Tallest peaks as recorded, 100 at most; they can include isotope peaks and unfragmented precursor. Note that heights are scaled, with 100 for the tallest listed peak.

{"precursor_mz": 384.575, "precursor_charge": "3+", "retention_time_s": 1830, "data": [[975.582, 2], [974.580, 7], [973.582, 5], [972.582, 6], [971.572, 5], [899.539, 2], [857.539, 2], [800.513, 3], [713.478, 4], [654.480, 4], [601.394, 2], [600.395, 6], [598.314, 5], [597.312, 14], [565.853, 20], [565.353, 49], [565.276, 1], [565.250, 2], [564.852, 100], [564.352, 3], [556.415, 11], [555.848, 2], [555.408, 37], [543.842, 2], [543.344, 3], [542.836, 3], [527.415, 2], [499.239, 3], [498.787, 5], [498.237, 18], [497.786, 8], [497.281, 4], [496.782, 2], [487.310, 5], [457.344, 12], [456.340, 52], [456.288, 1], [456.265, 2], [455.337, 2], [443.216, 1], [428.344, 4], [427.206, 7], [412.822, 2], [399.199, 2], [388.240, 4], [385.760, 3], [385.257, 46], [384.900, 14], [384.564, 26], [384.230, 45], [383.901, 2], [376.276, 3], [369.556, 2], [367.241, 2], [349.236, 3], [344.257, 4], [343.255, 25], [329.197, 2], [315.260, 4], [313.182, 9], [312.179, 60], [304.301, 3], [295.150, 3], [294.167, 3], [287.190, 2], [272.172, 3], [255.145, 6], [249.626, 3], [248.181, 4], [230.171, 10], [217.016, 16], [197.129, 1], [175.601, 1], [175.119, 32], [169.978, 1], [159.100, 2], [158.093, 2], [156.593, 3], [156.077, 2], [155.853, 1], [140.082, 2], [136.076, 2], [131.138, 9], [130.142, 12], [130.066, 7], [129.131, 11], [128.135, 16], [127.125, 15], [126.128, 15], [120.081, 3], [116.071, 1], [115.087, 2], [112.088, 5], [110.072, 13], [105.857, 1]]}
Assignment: (tmt)-LLVVADHR
Match confidence: 99%
PTMs: a TMT 6/10/11-plex tag on the N-terminus
Calculated monoisotopic mass: 1150.7025 Da
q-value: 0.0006
From protein: Disintegrin and metalloproteinase domain-containing protein 17 (Adam17, Q9Z1K9)
Location: 227-234
Protein's organism: Rattus norvegicus
Residues the ladder does not order: none
Fragment matches: H immonium = 110.072, R-NH3 immonium = 112.088, tag reporter = 126.128, tag reporter = 127.125, tag reporter = 128.135, tag reporter = 129.131, tag reporter = 130.142, tag reporter = 131.138, y2 2+ = 156.593, y1-NH3 = 158.093, y1 = 175.119, whole tag = 230.171, y4 2+ = 249.626, y2-H2O = 294.167, y2-NH3 = 295.150, y2 = 312.179, y2 M+1 = 313.182, a1 = 315.260, b1 = 343.255, b1 M+1 = 344.257, y3 = 427.206, a2 = 428.344, b2 = 456.340, b2 M+1 = 457.344, a3 = 527.415, b3 = 555.408, b3 M+1 = 556.415, y5 = 597.312, y5 M+1 = 598.314, b4 = 654.480

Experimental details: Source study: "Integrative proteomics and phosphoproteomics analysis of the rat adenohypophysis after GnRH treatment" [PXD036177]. The origin of the sample is Rattus norvegicus. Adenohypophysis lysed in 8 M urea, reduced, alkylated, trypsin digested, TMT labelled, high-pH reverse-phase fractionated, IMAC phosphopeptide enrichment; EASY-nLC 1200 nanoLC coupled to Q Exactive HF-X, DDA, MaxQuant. Sample conditions: material: adenohypophysis; multiplexed conditions: negative control and GnRH (gonadorelin) treated. Digestion: trypsin. Peptide fragmentation: HCD.